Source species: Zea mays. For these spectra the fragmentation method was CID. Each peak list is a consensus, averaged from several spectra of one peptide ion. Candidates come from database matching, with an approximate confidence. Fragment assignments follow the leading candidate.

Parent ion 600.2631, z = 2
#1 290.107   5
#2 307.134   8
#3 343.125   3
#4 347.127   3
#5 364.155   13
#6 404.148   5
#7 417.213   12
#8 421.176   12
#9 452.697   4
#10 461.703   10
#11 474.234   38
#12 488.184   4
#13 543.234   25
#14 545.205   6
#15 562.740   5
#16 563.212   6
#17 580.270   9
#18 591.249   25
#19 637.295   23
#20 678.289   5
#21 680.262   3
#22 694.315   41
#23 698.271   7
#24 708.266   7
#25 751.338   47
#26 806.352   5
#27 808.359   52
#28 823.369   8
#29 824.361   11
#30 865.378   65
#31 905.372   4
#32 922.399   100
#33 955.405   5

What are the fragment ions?
y4 = 417.213; y5 +G = 474.234; y6 +Y = 637.295; y7 +G = 694.315; y8 +G = 751.338; y9 +G = 808.359; y10 +G = 865.378; y11 +G = 922.399; y11(2+) = 461.703; y12(2+) +Y = 543.234; b8 = 563.212; y11-NH3 = 905.372; b7-H2O = 488.184; b8-H2O = 545.205; b9-H2O = 708.266; precursor-H2O(2+) = 591.249

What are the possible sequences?
GGYGGGGGYGGANR (firm, 99%)

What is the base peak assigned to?
The annotation at m/z 922.399 is y11, which stands for the last 11 residues (GGGGGYGGANR), charge 1+.

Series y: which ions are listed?
y4, y5, y6, y7, y8, y9, y10, y11 and y12.

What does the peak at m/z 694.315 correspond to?
The identity of the m/z 694.315 peak is y7: the last 7 residues (GYGGANR), charge 1+.

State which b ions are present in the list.
b8.